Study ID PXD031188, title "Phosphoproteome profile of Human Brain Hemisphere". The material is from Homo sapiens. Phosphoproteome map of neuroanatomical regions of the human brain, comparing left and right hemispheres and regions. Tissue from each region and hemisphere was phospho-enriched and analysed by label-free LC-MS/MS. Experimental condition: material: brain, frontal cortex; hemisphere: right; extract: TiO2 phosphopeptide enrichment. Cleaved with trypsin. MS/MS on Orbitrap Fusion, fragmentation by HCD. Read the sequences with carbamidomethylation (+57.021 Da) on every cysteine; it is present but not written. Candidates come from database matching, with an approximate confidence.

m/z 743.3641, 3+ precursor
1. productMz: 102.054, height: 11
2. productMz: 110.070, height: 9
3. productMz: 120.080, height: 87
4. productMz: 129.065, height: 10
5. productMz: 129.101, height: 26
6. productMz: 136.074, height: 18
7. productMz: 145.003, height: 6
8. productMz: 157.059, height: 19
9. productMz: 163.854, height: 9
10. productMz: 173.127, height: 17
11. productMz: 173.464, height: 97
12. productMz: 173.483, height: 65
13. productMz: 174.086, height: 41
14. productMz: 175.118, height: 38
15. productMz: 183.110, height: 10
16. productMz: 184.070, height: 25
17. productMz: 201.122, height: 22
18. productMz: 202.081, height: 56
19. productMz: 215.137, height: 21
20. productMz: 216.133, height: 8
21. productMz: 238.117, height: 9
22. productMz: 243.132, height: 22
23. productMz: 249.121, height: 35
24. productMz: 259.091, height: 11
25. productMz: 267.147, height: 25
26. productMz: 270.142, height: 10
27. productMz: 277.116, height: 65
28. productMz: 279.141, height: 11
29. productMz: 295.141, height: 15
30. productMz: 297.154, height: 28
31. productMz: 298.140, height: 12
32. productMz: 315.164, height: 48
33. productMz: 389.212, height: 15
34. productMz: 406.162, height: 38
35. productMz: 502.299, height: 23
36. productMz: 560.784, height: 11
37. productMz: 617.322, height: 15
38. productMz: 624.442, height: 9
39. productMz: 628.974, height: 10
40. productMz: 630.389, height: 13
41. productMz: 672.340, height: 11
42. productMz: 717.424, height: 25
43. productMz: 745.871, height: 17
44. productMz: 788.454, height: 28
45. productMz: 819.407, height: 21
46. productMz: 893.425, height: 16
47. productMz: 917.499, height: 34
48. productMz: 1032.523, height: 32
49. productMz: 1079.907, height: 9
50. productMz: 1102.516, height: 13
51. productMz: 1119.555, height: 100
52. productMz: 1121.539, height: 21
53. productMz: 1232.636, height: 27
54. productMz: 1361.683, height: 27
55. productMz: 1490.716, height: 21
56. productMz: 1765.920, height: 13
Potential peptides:
1. NSIEFFEEISDEASKLVDR | high
Mods: none; Theoretical neutral mass: 2227.0645 Da; Precursor mass error: +2.7 ppm; Matched intensity: 69%; Bonds covered: 15 of 18; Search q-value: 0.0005; Protein match: Ankyrin-2 (ANK2, Q01484); Location: 3473-3491; Stretches of unproven order: N1-S2, E4-F5, V17-D18
Annotation:
- immonium E, 102.054
- immonium F, 120.080
- internal-SI-CO, 173.127
- a2, 174.086
- y1, 175.118
- internal-SI-H2O, 183.110
- b2-H2O, 184.070
- internal-SI, 201.122
- b2, 202.081
- internal-IE-CO, 215.137
- internal-SK, 216.133
- internal-IE, 243.132
- internal-EF-CO, 249.121
- internal-EE, 259.091
- internal-FF-CO, 267.147
- internal-EF, 277.116
- internal-FF, 295.141
- b3-H2O, 297.154
- b3-NH3, 298.140
- b3, 315.164
- y3, 389.212
- y4, 502.299
- y5, 630.389
- y12-H2O++, 672.340
- y6, 717.424
- y13++, 745.871
- y7, 788.454
- y14++, 819.407
- y8, 917.499
- y9, 1032.523
- y10, 1119.555
- y11, 1232.636
- y12, 1361.683
- y13, 1490.716